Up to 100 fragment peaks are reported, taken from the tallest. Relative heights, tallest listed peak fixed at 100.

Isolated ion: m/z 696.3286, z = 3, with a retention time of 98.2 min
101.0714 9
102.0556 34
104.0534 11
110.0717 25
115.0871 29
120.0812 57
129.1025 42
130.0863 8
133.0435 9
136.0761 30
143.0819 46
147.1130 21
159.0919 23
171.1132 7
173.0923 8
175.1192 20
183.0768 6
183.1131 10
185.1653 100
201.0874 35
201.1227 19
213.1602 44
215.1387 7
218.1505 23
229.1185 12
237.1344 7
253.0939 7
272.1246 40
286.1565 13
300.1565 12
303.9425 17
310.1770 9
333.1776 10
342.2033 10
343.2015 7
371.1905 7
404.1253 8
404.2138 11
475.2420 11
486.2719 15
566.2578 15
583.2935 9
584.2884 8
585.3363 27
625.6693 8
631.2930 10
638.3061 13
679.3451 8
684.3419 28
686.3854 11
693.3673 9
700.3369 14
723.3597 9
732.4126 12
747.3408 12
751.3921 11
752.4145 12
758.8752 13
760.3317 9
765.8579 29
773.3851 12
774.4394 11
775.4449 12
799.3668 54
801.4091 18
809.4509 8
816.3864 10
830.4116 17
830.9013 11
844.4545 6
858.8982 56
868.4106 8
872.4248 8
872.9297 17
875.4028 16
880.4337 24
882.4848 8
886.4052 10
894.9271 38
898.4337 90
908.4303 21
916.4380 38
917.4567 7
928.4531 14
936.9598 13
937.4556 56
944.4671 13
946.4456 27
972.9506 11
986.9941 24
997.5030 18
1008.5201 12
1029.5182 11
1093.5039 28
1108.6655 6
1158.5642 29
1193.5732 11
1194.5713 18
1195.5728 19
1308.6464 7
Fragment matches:
y1 +R 175.12
y3 +YH 475.24
y4 +Y 638.31
y5 +L 751.39
y6 +E 880.43
y7 +K 1008.52
y10^2 +DEF 700.34
y11^2 +M 765.86
y12^2 +W 858.90
y13^2 +V 908.43
y14^2 +E 972.95
b2 +AA 143.08
b3 +E 272.12
b4 +V 371.19
a2 115.09
internal AEV 300.16
imm E 102.06
imm M 104.05
imm H 110.07
imm F 120.08
imm Y 136.08
imm W 159.09
Best match: AAEVWMDEFKELYYHR (prob. 99%)
PTMs: none
Chemical formula: C97H135N23O27S
Monoisotopic mass: 2085.9618 Da
Mass error: +1.0 ppm
Explained intensity: 28%
Bonds covered: 11 of 15
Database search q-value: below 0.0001
Source protein: Polypeptide N-acetylgalactosaminyltransferase 12 (Galnt12, Q8BGT9)
Position in protein: 378-393
Residues the ladder does not order: D7-F9, Y14-H15
Likely co-fragmented peptide: SRLEVTDDLEKVC(cam)NEVVDTC(cam)LYK, 4+, precursor 697.09. Ions: y1 147.11, y2 310.18, y4 583.29, b5 585.34, y5 684.34, b6 686.39, y6 799.37, b7 801.41, y7 898.43, b8 916.44, y8 997.50, b9 1029.52, b10 1158.56

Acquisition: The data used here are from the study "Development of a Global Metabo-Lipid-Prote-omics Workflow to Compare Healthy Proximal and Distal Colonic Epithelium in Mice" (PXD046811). Origin (species): Mus musculus. The sample: genotype: wild type; health: healthy. The proteins had been digested by trypsin. Instrument = Q Exactive HF-X; fragmentation = HCD.